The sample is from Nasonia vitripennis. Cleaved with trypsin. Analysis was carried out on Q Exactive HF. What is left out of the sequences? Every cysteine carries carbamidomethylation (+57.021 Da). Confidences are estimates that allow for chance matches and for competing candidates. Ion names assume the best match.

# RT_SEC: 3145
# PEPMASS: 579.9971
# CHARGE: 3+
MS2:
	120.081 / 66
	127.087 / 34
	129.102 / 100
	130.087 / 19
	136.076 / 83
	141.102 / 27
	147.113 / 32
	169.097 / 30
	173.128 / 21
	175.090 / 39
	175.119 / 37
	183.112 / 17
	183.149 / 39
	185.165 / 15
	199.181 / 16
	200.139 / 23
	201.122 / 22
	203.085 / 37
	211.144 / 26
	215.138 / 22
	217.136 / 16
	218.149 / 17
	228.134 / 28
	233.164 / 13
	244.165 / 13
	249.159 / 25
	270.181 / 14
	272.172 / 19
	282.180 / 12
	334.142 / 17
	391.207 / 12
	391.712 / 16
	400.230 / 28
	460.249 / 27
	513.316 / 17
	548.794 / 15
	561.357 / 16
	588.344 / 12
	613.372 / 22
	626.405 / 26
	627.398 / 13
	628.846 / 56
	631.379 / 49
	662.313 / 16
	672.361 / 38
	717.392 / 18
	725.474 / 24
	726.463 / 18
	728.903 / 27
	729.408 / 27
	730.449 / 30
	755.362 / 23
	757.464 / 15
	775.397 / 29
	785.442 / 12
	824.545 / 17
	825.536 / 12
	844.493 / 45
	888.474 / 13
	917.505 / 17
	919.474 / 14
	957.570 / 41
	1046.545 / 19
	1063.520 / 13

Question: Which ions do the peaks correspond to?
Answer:
175.12  y1
460.25  y4
588.34  y5
717.39  y6
917.51  y8
1046.55  y9
628.85  y11²⁺
672.36  y12²⁺
728.90  y13²⁺
785.44  y14²⁺
169.10  b2
282.18  b3
141.10  a2
729.41  y13²⁺ isotope

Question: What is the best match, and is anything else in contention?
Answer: APILSPIETVEKPTSR (0.99)
Looks chimeric with: AMLNVSQVVAK (2+, m/z 580.33): y1 147.11, b2 203.09, y2 218.15, y6 631.38, y7 730.45, y8 844.49, y9 957.57